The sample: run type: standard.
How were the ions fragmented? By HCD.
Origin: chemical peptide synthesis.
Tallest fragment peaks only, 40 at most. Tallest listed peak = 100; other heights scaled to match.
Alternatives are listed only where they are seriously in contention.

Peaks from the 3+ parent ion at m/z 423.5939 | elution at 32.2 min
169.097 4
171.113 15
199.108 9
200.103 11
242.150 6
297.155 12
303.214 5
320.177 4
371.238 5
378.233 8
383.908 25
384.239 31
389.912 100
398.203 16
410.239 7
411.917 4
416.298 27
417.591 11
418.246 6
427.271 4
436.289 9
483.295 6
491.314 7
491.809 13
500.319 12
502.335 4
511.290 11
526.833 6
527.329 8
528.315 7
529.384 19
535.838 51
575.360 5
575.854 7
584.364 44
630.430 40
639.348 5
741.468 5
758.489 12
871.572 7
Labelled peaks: y(2) at 303.21 | y(3) at 416.30 | y(4) at 529.38 | y(5) at 630.43 | y(6) at 758.49 | y(7) at 871.57 | y(7)^2 at 436.29 | y(8)^2 at 500.32 | y(9)^2 at 535.84 | y(10)^2 at 584.36 | y(10)^3 at 389.91 | b(2) at 199.11 | b(4) at 398.20 | b(5) at 511.29 | b(6) at 639.35 | y(6)-NH3 at 741.47 | y(6)-NH3^2 at 371.24 | y(8)-H2O^2 at 491.31 | y(8)-NH3^2 at 491.81 | y(9)-H2O^2 at 526.83 | y(9)-NH3^2 at 527.33 | y(10)-H2O^2 at 575.36 | y(10)-NH3^2 at 575.85 | a(2) at 171.11 | a(3) at 242.15 | a(5) at 483.30 | p-H2O^3 at 417.59 | internal PA at 169.10 | internal AQ at 200.10 | internal PAQ at 297.16 | internal PAQI at 410.24
What it could be: {"TPAQIQTLLRK": "firm, 99%"}
Precursor mass error: -1.1 ppm